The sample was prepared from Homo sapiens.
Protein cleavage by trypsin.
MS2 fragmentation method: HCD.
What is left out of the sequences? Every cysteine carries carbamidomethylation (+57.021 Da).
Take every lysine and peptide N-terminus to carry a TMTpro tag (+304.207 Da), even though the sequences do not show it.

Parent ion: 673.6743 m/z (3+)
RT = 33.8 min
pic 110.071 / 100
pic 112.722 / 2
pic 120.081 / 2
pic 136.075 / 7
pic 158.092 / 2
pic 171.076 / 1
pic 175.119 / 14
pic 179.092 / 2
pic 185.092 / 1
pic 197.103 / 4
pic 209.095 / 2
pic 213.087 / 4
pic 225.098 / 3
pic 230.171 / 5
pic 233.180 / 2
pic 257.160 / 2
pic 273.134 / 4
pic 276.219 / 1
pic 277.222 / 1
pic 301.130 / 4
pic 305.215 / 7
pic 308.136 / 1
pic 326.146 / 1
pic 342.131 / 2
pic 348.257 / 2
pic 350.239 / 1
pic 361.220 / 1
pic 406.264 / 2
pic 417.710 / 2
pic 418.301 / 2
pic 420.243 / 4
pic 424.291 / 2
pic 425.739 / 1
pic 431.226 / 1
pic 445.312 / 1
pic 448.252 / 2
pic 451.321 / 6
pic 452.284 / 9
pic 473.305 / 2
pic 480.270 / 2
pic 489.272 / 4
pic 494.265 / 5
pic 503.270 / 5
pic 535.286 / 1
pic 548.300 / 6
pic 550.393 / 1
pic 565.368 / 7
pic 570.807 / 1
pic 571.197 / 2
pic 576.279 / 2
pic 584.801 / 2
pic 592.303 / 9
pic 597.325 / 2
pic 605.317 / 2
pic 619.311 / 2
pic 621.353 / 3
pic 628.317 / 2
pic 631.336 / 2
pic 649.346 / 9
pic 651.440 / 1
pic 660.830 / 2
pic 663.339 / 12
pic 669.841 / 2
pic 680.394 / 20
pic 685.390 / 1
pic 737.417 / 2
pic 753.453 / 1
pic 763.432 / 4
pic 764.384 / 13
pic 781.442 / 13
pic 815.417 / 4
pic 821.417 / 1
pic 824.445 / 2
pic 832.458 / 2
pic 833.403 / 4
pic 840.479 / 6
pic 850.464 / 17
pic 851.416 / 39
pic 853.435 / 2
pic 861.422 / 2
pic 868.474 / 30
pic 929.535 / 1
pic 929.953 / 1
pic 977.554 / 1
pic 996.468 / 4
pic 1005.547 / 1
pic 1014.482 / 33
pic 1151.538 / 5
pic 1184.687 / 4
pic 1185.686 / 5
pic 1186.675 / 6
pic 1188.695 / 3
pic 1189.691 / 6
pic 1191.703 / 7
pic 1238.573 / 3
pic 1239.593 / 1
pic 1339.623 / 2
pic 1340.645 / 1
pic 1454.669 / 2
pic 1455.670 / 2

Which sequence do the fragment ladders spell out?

For the precursor at m/z 673.6743 in charge state 3+, the neutral mass is 2018.001 Da.

y-ion series, C-terminus onward, starting at 19.018 (water plus a proton):
y1 175.119: +156.101 = R
y3 361.220: +186.101 = tentatively S + V, order unknown
y4 448.252: +87.032 = S
y5 535.286: +87.034 = S
y6 592.303: +57.017 = G
y7 663.339: +71.036 = A
y8 764.384: +101.045 = T
y9 851.416: +87.032 = S
y10 1014.482: +163.066 = Y
y11 1151.538: +137.056 = H
y12 1238.573: +87.035 = S
y13 1339.623: +101.050 = T
y14 1454.669: +115.046 = D
Intact peptide (MH+) less the final y ion: 564.34 = tentatively L/I + M(+15.99), or P + Y, after taking off the terminal +304.21, order unknown

Reading the b ions from the N-terminus, with a proton (1.007) as the start:
b1 452.284: +451.277 = F with the terminal +304.21
b2 565.368: +113.084 = L/I
b3 680.394: +115.026 = D
b4 781.442: +101.048 = T
b5 868.474: +87.032 = S
b6 1005.547: +137.073 = H

The steps fix FLDTSHYSTAGSS{186.101}R, where a mass stands for residues that they leave open. Read L as L or I.

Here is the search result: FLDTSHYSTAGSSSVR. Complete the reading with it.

186.101 = SV (calculated 186.100)
Calculated mass 2018.003 Da; observed 2018.001 Da.

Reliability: 0.99
Peak labels: 110.071 -> immonium H | 851.416 -> y9 | 1014.482 -> y10 | 868.474 -> b5 | 680.394 -> b3 | 850.464 -> b5-H2O | 175.119 -> y1 | 764.384 -> y8 | 781.442 -> b4 | 663.339 -> y7 | 452.284 -> b1 | 592.303 -> y6 | 305.215 -> whole tag | 565.368 -> b2 | 136.075 -> immonium Y | 840.479 -> a5 | 1151.538 -> y11 | 494.265 -> b6-H2O^2 | 503.270 -> b6^2 | 763.432 -> b4-H2O | 273.134 -> HY-CO internal | 996.468 -> y10-H2O | 833.403 -> y9-H2O | 197.103 -> SH-CO internal | 301.130 -> HY internal | 1238.573 -> y12 | 225.098 -> SH internal | 158.092 -> y1-NH3 | 576.279 -> y11^2 | 120.081 -> immonium F | 628.317 -> b8^2 | 584.801 -> b7^2 | 1339.623 -> y13 | 424.291 -> a1 | 619.311 -> b8-H2O^2 | 257.160 -> y2-NH3 | 1455.670 -> y14 M+1 | 669.841 -> b9-H2O^2 | 1454.669 -> y14 | 448.252 -> y4 | 1005.547 -> b6 | 326.146 -> TSH internal | 535.286 -> y5 | 361.220 -> y3 | 431.226 -> y4-NH3 | 308.136 -> TSH-H2O internal